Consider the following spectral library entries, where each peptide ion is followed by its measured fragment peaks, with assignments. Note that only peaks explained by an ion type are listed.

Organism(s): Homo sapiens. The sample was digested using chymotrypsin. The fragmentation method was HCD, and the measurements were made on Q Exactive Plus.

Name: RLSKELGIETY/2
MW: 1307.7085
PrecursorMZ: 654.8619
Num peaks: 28
102.055 14 immonium E
136.076 52 immonium Y
143.118 32 internal LG-CO
171.113 23 internal LG
182.081 100 y1
213.087 13 internal ET-H2O
215.139 27 internal EL-CO
231.097 27 internal ET
243.134 13 internal EL
265.118 15 y2-H2O
283.129 96 y2
392.737 15 b7++
394.161 17 y3-H2O
449.280 24 b8++
485.322 19 b4
504.795 15 b9-H2O++
513.801 45 b9++
555.320 40 b10-H2O++
564.326 49 b10++
596.352 9 b5-H2O
614.363 39 b5
645.857 55 precursor-H2O++
727.447 36 b6
784.469 44 b7
869.557 54 a8
897.552 70 b8
998.602 28 a9
1026.594 83 b9
Assignment confidence: high

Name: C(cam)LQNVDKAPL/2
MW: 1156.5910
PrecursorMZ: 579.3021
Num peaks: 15
101.071 10 immonium Q
133.043 14 a1
229.154 100 y2
246.127 66 a2
274.121 21 b2
300.192 7 y3
315.167 6 internal DKA
402.180 12 b3
516.222 5 b4
543.318 5 y5
598.266 5 b5-NH3
615.287 7 b5
867.458 6 y8-NH3
911.445 10 b8-H2O
929.453 20 b8
Assignment confidence: high

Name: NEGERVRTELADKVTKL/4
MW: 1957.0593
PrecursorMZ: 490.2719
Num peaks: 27
132.102 37 y1
212.139 7 internal TK-H2O
216.097 8 a2
230.149 30 internal TK
230.659 7 y4++
244.093 6 b2
260.196 19 y2
286.194 11 y5-NH3++
294.707 16 y5++
361.243 29 y3
460.312 30 y4
485.769 15 precursor-H2O++++
486.015 58 precursor-NH3++++
486.266 50 internal VRTE
533.281 12 b14+++
536.261 29 b9++
572.332 24 y15+++
592.805 20 b10++
609.663 50 b16+++
615.344 8 y16+++
628.323 30 b11++
677.320 9 b12-NH3++
685.835 100 b12++
749.882 33 b13++
799.415 12 b14++
840.933 12 b15-H2O++
849.938 6 b15++
Assignment confidence: high

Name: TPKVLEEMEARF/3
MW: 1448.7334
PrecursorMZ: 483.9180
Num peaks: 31
102.055 48 immonium E
104.053 48 immonium M
120.081 84 immonium F
166.086 24 y1
171.113 14 a2
199.108 8 b2
226.155 12 internal PK
233.096 5 internal EM-CO
261.091 6 internal EM
305.162 8 y2-NH3
322.185 9 y2
325.223 8 internal PKV
327.159 5 y5++
327.202 8 b3
334.704 6 b6++
357.187 5 internal EAR
393.224 65 y3
399.228 8 b7++
426.271 17 b4
470.295 5 internal KVLE
504.258 10 y4-H2O
522.267 100 y4
539.355 17 b5
653.307 63 y5
666.344 9 y11-NH3++
668.400 26 b6
764.343 11 y6-H2O
779.426 7 b7-H2O
782.347 25 y6
797.443 35 b7
911.392 5 y7
Assignment confidence: high

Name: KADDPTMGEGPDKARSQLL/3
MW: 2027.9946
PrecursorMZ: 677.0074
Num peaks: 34
104.053 9 immonium M
132.102 7 y1
183.113 8 b2-NH3
199.107 7 internal PT
200.139 12 b2
226.082 12 internal GEG-H2O
244.092 7 internal GEG
245.186 8 y2
315.165 13 b3
408.259 9 y7++
413.165 11 b4-NH3
430.193 37 b4
514.297 15 y9++
542.808 40 y10++
616.380 8 y5
628.293 8 b6
635.841 9 y12++
671.005 7 precursor-H2O+++
671.329 40 precursor-NH3+++
687.414 16 y6
701.360 12 y13++
759.336 7 b7
791.403 8 y15-H2O++
791.903 9 y15-NH3++
800.410 100 y15++
815.509 10 y7
857.923 16 y16++
915.435 29 y17++
945.396 15 b9
950.953 36 y18++
1002.414 7 b10
1027.588 12 y9
1084.607 14 y10
1270.669 11 y12
Assignment confidence: high

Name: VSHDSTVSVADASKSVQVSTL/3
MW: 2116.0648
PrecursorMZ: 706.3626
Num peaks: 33
101.071 21 immonium Q
110.072 18 immonium H
132.102 98 y1
159.113 17 a2
161.092 27 internal ST-CO
171.076 21 internal ST-H2O
187.108 22 b2
189.087 62 internal ST
215.139 39 y2-H2O
228.134 20 internal VQ
233.150 100 y2
302.172 18 y3-H2O
315.167 21 internal SVQ
320.182 22 y3
324.165 15 b3
398.187 15 b8-H2O++
439.193 22 b4
447.720 15 b9-H2O++
609.264 21 b6-H2O
627.272 24 b6
708.330 30 b7-H2O
726.341 45 b7
736.354 16 b15++
776.884 20 b16-H2O++
777.378 26 b16-NH3++
785.891 15 b16++
795.363 54 b8-H2O
813.370 46 b8
849.917 40 b17++
894.431 38 b9-H2O
1098.504 18 b11
1169.545 20 b12
1256.583 15 b13
Assignment confidence: high